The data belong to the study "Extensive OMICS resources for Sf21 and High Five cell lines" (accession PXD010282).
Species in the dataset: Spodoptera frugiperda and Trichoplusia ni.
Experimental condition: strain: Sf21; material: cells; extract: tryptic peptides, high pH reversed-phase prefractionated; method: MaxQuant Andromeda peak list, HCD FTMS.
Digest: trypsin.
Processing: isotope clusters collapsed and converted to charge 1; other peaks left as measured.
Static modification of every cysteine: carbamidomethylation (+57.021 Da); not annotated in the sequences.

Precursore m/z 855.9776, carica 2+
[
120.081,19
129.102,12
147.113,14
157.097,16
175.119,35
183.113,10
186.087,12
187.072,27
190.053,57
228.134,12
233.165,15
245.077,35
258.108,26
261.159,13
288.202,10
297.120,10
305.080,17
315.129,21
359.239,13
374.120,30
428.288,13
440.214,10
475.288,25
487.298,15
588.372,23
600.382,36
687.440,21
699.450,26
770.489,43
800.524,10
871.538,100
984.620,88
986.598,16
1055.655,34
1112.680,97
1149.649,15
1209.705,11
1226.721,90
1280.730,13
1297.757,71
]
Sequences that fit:
1) VGAGEANGALTAVLQALR | 99%
Elemental formula: C73H127N23O24
Precursor mass error: -1.0 ppm
Bonds covered: 15 of 17
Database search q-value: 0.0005
Order not fixed by the main ion series: V1-G2, G4-E5
Interpreted peaks: 129.102 is a2, 157.097 is b2, 175.119 is y1, 186.087 is internal-AN, 187.072 is internal-GE, 228.134 is b3, 258.108 is internal-AGE, 288.202 is y2, 297.120 is internal-EAN-H2O, 315.129 is internal-EAN, 359.239 is y3, 487.298 is y4, 600.382 is y5, 699.450 is y6, 770.489 is y7, 871.538 is y8, 984.620 is y9, 1055.655 is y10, 1112.680 is y11, 1209.705 is y12-NH3, 1226.721 is y12, 1280.730 is y13-NH3, 1297.757 is y13